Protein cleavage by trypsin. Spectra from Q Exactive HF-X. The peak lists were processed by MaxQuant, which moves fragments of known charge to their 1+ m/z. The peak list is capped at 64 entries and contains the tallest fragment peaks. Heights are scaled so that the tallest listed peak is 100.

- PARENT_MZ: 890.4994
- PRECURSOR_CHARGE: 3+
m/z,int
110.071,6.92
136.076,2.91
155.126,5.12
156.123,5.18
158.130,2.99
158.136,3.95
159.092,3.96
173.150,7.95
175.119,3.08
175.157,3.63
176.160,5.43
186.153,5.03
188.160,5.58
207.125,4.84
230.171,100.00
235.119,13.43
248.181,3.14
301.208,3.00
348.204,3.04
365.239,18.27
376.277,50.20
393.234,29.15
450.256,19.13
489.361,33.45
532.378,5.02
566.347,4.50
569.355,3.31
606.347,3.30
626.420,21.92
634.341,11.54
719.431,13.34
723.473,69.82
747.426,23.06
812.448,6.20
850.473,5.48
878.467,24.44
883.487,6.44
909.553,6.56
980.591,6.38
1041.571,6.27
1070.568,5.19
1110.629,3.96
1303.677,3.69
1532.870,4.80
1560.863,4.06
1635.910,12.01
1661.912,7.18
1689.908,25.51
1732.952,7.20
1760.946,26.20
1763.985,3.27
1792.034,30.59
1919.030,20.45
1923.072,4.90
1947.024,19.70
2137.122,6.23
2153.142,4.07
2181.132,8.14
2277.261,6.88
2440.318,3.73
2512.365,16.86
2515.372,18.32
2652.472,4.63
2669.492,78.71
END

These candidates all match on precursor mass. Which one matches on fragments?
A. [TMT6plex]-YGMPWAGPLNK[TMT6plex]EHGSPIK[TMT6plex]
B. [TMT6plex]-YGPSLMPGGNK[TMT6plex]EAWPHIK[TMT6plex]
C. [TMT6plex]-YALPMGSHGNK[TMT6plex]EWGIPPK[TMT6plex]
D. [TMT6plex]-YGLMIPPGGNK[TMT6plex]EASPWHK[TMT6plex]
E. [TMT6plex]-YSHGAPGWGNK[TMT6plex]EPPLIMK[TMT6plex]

B
b and y ions matched in the spectrum: 7 for A, 20 for B, 3 for C, 6 for D and 3 for E.

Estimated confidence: near certain
Fragment ions:
110.071 imm(H)
136.076 imm(Y)
159.092 imm(W)
207.125 internal-PH-CO
230.171 intact tag
235.119 internal-PH
348.204 internal-PHI
365.239 a1
376.277 y1
393.234 b1
450.256 b2
489.361 y2
606.347 a4
626.420 y3
634.341 b4
719.431 a5
723.473 y4
747.426 b5
812.448 internal-PGGNK[TMT6plex]E
850.473 a6
878.467 b6
909.553 y5
980.591 y6
1110.629 y16^2
1532.870 a11
1560.863 b11
1661.912 a12
1689.908 b12
1732.952 a13
1760.946 b13
1792.034 y12
1919.030 a14
1923.072 y13
1947.024 b14
2153.142 a16
2181.132 b16
2277.261 y17
2669.492 precursor